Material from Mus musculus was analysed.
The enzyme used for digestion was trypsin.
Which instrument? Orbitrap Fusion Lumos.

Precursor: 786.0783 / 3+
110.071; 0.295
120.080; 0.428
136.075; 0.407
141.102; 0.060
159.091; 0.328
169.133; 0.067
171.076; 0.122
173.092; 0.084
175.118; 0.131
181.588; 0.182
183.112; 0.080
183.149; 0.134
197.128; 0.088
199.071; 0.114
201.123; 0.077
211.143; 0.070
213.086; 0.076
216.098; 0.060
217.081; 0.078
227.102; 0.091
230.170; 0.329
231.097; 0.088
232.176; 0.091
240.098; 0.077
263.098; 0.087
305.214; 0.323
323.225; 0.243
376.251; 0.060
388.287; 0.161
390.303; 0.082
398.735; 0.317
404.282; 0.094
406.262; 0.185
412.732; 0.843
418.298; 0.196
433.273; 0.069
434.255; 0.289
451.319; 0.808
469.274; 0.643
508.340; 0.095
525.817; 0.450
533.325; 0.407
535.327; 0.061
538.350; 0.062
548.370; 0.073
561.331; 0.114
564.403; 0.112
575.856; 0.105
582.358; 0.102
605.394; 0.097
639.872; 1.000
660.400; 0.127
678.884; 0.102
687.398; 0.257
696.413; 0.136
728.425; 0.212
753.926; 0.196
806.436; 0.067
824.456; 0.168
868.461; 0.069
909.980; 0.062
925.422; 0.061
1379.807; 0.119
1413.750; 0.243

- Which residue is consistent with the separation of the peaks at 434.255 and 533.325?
  The match is valine (V): gap 99.070, residue mass 99.068.

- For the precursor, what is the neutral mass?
  From (m/z − 1.00728) × 3 we get 2355.213 Da.

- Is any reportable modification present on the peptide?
  Yes, a TMTpro tag on the N-terminus.

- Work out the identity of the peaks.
  - 434.255: b1 +[TMTpro]-E
- 533.325: b2 +V
- 687.398: b4 +PG
- 824.456: b5 +H
- 412.732: b5++
- 469.274: b6++ +I
- 525.817: b7++ +L
- 582.358: b8++ +L
- 639.872: b9++ +D
- 696.413: b10++ +I
- 753.926: b11++ +D
- 868.461: b13++ +ND
- 909.980: b14-H2O++
- 406.262: a1
- 169.133: internal VP-CO
- 173.092: internal TA
- 197.128: internal VP
- 199.071: internal DT-H2O
- 213.086: internal TE-H2O
- 217.081: internal DT
- 231.097: internal TE
- 110.071: imm. H
- 305.214: intact tag

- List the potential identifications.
  [TMTpro]-EVPGHILLDIDNDTESTAL - 99%

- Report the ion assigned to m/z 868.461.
  It is b13++ at m/z 868.461: the first 13 residues (EVPGHILLDIDND), charge 2+.